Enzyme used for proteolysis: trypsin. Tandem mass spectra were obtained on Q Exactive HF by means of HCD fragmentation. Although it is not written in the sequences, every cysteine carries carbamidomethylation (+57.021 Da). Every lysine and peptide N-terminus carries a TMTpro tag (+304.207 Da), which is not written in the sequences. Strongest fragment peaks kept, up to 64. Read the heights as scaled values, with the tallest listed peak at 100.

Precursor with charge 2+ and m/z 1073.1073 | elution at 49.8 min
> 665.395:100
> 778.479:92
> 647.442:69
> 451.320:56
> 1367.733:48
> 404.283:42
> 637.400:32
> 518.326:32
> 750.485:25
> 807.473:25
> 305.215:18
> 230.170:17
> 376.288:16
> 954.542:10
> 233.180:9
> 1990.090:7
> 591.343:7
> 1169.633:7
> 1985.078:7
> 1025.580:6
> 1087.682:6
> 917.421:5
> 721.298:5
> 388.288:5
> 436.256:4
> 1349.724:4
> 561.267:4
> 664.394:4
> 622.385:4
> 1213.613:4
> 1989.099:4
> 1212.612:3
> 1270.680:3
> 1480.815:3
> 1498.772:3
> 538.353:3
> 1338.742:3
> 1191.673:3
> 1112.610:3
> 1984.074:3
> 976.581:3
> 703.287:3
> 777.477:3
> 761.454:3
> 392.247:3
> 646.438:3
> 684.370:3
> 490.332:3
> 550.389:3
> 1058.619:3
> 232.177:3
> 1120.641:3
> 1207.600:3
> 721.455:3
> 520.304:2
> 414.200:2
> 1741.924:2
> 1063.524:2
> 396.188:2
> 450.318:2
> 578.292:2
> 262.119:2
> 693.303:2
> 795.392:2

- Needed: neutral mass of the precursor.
  2144.200 Da = 2 × (m/z − 1.00728).

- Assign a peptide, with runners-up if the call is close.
  VNFIPTGSAFCPVK
Conf.: 99%
Also possible: none found

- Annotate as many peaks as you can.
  [(262.119, "int NF"), (305.215, "whole tag"), (376.288, "a1"), (404.283, "b1"), (414.200, "int PTGSA"), (451.320, "y1"), (490.332, "a2"), (518.326, "b2"), (550.389, "y2"), (561.267, "int PTGSAF"), (637.400, "a3"), (647.442, "y3"), (665.395, "b3"), (684.370, "y10^2"), (750.485, "a4"), (761.454, "b4-NH3"), (778.479, "b4"), (807.473, "y4"), (954.542, "y5"), (976.581, "b6"), (1025.580, "y6"), (1112.610, "y7"), (1120.641, "b8"), (1169.633, "y8"), (1191.673, "b9"), (1270.680, "y9"), (1338.742, "b10"), (1349.724, "y10-H2O"), (1367.733, "y10"), (1480.815, "y11"), (1498.772, "b11"), (1741.924, "y13")]
Probable second peptide in the scan: SQAPGISLPGVLVGNK/2 at m/z 1073.15, with b2 520.304, b3 591.343, y3 622.385, y4 721.455, b8 1058.619, y8 1087.682